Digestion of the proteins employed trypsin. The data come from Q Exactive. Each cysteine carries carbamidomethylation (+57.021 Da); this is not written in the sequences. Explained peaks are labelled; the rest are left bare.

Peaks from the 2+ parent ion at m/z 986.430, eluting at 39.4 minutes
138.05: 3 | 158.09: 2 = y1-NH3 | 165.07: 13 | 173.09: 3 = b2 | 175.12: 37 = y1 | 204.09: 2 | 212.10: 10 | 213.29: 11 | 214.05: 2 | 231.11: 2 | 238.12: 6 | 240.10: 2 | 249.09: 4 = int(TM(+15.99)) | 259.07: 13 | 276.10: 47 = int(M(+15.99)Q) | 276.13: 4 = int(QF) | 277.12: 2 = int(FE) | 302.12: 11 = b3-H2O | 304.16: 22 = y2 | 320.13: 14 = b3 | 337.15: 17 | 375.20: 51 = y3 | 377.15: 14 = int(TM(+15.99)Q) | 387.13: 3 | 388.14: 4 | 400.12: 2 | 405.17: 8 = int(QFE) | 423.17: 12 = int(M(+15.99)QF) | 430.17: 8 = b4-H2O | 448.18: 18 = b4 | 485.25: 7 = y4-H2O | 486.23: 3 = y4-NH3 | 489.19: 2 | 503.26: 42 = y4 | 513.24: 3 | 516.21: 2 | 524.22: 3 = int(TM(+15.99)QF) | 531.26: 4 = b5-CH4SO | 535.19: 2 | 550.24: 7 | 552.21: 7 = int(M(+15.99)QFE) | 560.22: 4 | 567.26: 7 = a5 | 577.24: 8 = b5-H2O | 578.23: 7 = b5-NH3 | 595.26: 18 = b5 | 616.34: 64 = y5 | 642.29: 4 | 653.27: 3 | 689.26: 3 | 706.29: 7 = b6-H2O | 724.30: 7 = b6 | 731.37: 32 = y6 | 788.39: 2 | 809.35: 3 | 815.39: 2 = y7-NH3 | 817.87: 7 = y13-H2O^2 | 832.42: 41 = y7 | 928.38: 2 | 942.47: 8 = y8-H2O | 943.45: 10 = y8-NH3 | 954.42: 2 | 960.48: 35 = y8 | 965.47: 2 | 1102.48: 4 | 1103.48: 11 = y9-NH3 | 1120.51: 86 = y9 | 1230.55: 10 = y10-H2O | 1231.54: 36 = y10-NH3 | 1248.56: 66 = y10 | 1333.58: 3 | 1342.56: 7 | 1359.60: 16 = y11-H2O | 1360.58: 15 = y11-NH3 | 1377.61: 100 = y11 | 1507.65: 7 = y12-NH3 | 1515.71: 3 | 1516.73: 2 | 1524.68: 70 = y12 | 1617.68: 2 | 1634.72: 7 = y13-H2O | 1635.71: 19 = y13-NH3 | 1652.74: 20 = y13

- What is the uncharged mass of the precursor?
  Take the m/z, subtract 1.00728, multiply what remains by 2, and you get 1970.845 Da.

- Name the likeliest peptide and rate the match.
  ATM(+15.99)QFEQCQTDLQAER
Probability: 99%

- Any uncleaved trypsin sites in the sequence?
  No site was missed.

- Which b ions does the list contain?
  b2, b3, b4, b5 and b6.

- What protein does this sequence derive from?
  Myosin motor domain-containing protein (DPMN_026642, A0A9D4RDQ0), residues 1655 to 1670.

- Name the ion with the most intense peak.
  The ion y11 accounts for m/z 1377.61: the last 11 residues (EQCQTDLQAER), charge 1+.